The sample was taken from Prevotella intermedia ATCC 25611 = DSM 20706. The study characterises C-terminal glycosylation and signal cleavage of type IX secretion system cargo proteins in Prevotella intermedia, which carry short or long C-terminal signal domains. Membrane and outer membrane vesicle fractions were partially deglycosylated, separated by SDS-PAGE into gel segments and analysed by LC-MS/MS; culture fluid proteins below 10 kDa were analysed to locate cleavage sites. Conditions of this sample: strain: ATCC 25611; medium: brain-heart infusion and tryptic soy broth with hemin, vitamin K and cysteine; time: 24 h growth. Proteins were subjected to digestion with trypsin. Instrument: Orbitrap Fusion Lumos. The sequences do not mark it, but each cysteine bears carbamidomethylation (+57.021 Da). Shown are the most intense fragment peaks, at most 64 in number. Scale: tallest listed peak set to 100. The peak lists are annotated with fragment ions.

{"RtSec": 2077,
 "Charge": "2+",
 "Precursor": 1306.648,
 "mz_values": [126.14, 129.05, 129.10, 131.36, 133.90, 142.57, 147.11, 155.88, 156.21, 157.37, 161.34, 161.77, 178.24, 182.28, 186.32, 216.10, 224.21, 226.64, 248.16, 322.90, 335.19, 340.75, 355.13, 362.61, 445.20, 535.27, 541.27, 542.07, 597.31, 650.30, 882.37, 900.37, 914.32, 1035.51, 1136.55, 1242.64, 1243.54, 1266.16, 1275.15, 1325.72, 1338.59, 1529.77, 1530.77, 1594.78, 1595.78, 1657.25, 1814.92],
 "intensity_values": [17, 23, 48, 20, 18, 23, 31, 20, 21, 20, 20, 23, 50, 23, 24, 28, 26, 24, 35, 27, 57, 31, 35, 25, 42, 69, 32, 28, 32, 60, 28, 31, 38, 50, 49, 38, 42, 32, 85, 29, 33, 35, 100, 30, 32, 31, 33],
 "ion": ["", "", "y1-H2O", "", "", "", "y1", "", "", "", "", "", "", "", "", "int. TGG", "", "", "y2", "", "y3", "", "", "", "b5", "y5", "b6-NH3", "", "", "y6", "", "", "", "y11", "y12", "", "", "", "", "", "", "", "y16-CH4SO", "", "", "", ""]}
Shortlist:
1) GTNTAIGFQKPM[Oxidation]TITGGGTLN[Deamidated]AESTK	85%
Theoretical neutral mass: 2611.2799 Da | Backbone bonds with an ion: 8 of 25 | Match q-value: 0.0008 | Protein match: Peptidase (D2S45_08775, A0A425VMX0) | Residues: 304-329 | Species: Prevotella intermedia | Measured neutral mass: 2611.281 Da